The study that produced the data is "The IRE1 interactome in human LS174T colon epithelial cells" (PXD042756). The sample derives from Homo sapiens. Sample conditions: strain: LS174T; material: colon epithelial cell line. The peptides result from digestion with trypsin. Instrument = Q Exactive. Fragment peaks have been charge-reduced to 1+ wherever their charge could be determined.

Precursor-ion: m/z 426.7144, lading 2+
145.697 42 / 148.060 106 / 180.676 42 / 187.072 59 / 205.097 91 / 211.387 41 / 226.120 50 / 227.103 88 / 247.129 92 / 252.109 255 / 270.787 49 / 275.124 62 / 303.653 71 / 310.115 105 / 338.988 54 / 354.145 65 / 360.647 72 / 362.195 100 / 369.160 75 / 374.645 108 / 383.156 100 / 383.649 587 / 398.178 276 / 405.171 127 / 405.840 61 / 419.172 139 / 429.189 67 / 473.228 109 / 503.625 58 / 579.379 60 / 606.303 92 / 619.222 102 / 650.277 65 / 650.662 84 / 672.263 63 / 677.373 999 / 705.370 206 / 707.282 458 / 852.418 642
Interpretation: HNKPEVE, 0.90
Mods: none
Elemental formula: C36H57N11O13
Error: +0.6 ppm
Intensity explained: 45%
Bonds covered: 4 of 6
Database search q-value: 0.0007
Precursor neutral mass: 851.414 Da
Order not shown by the fragments: H1-N2, P4-E5
Fragment matches: 148.060 (y(1)); 247.129 (y(2)); 252.109 (b(2)); 303.653 (b(5)++); 362.195 (b(3)-H2O); 473.228 (y(4)); 606.303 (b(5)); 677.373 (a(6)); 705.370 (b(6)); 852.418 (prec)